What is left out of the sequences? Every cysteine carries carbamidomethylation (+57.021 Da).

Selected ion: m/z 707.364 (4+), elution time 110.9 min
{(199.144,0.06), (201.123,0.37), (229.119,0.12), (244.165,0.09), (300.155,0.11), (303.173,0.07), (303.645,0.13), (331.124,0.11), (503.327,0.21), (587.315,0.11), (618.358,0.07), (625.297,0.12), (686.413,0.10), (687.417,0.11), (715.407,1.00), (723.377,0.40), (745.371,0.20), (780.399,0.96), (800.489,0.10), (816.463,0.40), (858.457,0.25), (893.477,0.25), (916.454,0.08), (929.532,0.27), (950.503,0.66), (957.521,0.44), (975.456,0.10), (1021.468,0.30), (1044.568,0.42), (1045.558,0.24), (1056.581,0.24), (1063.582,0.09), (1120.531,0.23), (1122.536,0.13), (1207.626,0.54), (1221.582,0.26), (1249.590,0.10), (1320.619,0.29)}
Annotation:
y4 503.327
y5 +D 618.358
y6 +P 715.407
y7 +T 816.463
y8 +L 929.532
y9 +D 1044.568
y10 +Y 1207.626
b2 +SI 201.123
b8 975.456
b9 +F 1122.536
b10 +V 1221.582
b6-H2O 745.371
VV internal 199.144
VE internal 229.119
VEA internal 300.155
Top candidate: SIENYRPDFVVEAVYDLTPDSLRK (confidence 90%)
PTMs: none
Molecular formula: C127H196N32O41
Calculated mass: 2825.4236 Da
Share of listed intensity explained: 44%
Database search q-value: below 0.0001
From protein: YqeG family HAD IIIA-type phosphatase (IGS65_009370, A0AAX1K270)
Protein's organism: Streptococcus mutans
Order not shown by the fragments: S1-I2, E3-D8, V11-V14, S21-K24
Likely also present: IKSDSDVLVVIGIGGSYLGAR/3 at m/z 707.07, with y7 723.377, y8 780.399, b8 858.457, y9 893.477, y10 950.503, b9 957.521, y11 1063.582

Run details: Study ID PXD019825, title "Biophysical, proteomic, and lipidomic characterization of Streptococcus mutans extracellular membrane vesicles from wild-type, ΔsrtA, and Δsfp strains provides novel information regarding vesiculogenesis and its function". Species sampled: Streptococcus mutans serotype C. Sample details: material: cytoplasmic membrane; medium: Terleckyj defined medium; genotype: sfp deletion. The digestion used trypsin. Data were collected on Q Exactive HF.